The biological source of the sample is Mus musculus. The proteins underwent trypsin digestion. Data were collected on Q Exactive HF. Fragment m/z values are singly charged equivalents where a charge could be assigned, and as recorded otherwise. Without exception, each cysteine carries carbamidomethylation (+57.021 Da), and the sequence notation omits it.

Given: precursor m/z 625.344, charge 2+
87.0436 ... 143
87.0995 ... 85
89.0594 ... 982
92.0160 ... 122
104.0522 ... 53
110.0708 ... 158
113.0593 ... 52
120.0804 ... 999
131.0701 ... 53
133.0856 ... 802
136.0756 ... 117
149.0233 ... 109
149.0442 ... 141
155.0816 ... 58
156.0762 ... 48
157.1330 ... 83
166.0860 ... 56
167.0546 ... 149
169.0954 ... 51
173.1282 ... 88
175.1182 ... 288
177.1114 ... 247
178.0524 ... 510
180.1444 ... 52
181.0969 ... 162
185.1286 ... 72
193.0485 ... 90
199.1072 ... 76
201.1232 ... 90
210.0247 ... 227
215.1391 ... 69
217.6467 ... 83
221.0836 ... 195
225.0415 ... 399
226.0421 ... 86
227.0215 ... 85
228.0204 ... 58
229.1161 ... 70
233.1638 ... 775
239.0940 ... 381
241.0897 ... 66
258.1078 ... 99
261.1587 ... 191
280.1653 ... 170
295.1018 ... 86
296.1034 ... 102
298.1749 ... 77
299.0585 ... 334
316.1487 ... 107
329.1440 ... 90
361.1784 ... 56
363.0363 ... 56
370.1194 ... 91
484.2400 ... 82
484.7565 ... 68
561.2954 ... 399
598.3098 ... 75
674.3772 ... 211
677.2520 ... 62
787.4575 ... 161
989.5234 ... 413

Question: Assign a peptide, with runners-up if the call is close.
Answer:
#1 FLSDLLSIADR, 0.99

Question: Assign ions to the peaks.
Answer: 120.0804: imm F; 233.1638: a2; 989.5234: y9; 561.2954: y5; 175.1182: y1; 674.3772: y6; 261.1587: b2; 787.4575: y7; 316.1487: int(LSD); 361.1784: y3

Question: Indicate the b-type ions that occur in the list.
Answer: b2.

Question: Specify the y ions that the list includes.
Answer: y1, y3, y5, y6, y7 and y9.

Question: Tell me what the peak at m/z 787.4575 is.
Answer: That's y7 at m/z 787.4575, in other words the last 7 residues (LLSIADR), charge 1+.